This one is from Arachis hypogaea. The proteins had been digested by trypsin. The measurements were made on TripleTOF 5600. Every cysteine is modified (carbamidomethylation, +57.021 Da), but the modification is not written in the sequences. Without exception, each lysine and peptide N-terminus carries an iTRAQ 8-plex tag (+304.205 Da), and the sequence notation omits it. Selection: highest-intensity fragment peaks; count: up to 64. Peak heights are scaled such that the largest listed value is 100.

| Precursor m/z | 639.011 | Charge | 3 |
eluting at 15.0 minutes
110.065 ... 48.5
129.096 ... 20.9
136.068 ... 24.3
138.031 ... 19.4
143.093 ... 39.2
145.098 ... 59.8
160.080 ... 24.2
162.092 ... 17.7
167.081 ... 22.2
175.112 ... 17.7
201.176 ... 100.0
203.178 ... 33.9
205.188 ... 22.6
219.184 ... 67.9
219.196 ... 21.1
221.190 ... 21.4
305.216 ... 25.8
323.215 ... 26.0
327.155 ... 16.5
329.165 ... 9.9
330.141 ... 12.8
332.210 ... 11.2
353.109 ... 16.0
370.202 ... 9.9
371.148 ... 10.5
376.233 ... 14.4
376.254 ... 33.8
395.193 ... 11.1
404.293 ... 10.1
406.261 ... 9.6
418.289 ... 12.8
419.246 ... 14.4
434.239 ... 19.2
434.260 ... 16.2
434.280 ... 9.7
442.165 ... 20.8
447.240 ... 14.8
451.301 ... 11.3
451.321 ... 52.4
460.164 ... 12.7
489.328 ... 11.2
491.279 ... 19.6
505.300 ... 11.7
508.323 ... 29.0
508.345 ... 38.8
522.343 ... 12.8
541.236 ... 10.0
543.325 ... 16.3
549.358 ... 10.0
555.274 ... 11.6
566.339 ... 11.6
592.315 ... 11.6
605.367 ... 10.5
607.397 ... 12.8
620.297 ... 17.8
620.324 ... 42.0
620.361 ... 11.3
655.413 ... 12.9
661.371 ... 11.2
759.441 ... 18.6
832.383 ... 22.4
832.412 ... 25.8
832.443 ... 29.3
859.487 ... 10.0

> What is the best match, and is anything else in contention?
EGEPDLSNNFGK
Conf.: high

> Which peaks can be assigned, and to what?
  305.216 cleaved tag
  406.261 a1
  434.260 b1
  451.321 y1
  491.279 b2
  508.345 y2
  620.324 b3
  655.413 y3
  832.412 b5

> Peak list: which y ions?
y1, y2 and y3.

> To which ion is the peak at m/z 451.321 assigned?
m/z: 451.321 | Ion: y1 | Description: the last residue (K), charge 1+

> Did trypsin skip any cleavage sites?
No missed sites.